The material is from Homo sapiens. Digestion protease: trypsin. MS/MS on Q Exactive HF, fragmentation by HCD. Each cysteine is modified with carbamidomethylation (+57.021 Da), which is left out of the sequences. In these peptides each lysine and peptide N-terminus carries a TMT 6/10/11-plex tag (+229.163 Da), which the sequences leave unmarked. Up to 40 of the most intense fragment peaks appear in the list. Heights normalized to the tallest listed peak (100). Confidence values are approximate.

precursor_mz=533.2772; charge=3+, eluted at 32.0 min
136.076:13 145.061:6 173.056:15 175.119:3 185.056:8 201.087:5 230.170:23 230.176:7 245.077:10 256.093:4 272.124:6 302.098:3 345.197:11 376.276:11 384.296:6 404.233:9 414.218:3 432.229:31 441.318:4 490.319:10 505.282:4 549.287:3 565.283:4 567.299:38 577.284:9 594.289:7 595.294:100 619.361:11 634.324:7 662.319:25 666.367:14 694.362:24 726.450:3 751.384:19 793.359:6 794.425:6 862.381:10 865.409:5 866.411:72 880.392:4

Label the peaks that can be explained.
376.276 (y1) | 490.319 (y2) | 619.361 (y3) | 404.233 (b2) | 662.319 (b4) | 793.359 (b5) | 880.392 (b6) | 862.381 (b6-18) | 505.282 (a3) | 634.324 (a4) | 230.170 (intact tag)

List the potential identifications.
SSEEMSVENK (99%)

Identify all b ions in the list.
b2, b4, b5 and b6.

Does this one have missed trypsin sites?
None present.